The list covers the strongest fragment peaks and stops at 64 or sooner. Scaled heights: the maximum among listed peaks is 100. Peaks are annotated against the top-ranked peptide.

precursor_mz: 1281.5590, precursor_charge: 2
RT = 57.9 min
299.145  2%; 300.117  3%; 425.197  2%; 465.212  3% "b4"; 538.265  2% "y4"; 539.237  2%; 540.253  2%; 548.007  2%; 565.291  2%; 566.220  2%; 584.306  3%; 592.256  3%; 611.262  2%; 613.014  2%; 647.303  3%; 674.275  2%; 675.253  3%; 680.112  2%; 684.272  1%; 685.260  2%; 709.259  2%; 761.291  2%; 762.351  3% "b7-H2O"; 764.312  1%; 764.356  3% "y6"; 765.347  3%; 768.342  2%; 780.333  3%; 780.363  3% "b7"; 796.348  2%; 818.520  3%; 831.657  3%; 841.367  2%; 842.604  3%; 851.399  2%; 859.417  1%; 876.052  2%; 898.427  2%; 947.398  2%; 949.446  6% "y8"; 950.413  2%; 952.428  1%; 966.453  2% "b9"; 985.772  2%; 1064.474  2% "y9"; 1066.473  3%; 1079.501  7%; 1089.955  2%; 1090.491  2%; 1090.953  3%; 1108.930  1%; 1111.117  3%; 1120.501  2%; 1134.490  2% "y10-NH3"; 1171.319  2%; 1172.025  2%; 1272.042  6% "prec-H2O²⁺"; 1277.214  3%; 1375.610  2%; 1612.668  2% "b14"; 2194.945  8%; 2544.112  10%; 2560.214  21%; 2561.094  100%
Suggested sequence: GFYPSDISVEWESN(+0.98)GQPENNYK via the M+1 peak (prob. 35%) / GFYPSDISVEWESN(+0.98)GQPENN(+0.98)YK (prob. 25%) / GFYPSDISVEWESN(+0.98)GQ(+0.98)PENNYK (prob. 5%)
Precursor neutral mass: 2561.103 Da (M+1 peak)

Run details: Proteolysis was carried out with trypsin. The mass spectrometer was Q Exactive.